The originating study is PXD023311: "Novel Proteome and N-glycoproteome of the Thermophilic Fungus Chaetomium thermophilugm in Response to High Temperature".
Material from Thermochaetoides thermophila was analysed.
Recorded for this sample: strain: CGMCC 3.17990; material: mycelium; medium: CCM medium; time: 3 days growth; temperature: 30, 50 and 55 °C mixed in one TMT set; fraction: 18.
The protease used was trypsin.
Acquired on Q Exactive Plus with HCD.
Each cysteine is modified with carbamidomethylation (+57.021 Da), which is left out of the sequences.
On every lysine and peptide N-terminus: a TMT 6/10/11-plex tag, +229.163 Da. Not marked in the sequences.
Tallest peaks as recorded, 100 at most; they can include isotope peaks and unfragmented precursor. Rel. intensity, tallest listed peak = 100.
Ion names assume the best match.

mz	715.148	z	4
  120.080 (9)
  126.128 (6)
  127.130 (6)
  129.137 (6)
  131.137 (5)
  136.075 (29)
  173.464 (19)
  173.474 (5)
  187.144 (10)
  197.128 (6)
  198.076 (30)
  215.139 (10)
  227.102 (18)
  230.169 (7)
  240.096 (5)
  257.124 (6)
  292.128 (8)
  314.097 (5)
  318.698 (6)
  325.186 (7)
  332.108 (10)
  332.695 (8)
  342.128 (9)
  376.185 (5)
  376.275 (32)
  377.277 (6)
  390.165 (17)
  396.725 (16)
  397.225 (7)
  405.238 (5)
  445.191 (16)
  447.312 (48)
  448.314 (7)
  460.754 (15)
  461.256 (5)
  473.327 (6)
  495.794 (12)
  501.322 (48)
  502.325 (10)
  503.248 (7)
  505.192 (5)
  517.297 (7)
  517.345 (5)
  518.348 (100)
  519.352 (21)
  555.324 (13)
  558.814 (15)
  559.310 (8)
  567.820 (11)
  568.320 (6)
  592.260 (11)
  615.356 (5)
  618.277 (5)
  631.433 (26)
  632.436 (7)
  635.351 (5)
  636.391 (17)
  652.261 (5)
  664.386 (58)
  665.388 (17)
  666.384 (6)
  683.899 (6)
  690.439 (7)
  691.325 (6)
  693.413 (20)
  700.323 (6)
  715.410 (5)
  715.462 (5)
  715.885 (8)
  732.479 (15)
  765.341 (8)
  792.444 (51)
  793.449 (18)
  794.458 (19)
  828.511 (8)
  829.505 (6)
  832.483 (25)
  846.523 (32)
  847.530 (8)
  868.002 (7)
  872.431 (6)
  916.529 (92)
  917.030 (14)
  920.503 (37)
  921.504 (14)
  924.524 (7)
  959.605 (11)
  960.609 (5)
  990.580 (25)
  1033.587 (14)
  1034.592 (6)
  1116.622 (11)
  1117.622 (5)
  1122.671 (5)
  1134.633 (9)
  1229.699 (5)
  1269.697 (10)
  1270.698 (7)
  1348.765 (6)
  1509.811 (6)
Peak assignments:
ion	m/z
y1	376.275
y2	447.312
y3	518.348
y4	631.433
y5	732.479
y6	846.523
y7	959.605
y8	1122.671
y10	1348.765
b3	501.322
b4	664.386
b5	792.444
b6	920.503
b7	1033.587
b8	1134.633
b11	1509.811
y6-H2O	828.511
b8-H2O	1116.622
b9-H2O	1229.699
a3	473.327
a4	636.391
int. LT-CO	187.144
int. LT-H2O	197.128
int. LT	215.139
int. PE	227.102
int. QQ	257.124
int. YQ	292.128
int. DPE	342.128
int. LFD	376.185
int. PEY	390.165
int. PEYI	503.248
int. DPEY	505.192
F immonium	120.080
Y immonium	136.075
cleaved tag	230.169
reporter	126.128
reporter	127.130
reporter	129.137
reporter	131.137
y1 M+1	377.277
y2 M+1	448.314
b3 M+1	502.325
y3 M+1	519.352
y4 M+1	632.436
b4 M+1	665.388
b5 M+1	793.449
b5 M+2	794.458
y6 M+1	847.530
b6 M+1	921.504
y7 M+1	960.609
b7 M+1	1034.592
b8-H2O M+1	1117.622
Peptide candidates: {"ASLYQQLTLFDPEYINTIAAK": "99%"}
Mods: only the fixed ones; Calculated monoisotopic mass: 2856.5679 Da; Matched intensity: 61%; Bond coverage: 15 of 20; Protein's organism: Chaetomium thermophilum